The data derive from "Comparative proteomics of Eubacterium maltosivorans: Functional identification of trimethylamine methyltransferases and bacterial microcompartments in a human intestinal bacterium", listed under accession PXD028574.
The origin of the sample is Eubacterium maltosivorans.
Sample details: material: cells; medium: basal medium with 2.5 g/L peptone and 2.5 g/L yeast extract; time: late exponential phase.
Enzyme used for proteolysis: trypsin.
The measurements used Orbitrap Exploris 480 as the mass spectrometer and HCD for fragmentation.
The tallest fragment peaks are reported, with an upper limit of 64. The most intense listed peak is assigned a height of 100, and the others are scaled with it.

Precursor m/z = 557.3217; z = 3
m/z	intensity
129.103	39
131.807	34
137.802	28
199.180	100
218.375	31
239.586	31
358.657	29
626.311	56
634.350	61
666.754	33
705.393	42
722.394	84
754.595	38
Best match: LLPSQLEALAPFKDK 0.60
Labelled peaks: 129.103 = y(1)-H2O; 199.180 = a(2); 626.311 = internal-PSQLEA; 634.350 = y(5); 705.393 = y(6); 722.394 = y(13)²⁺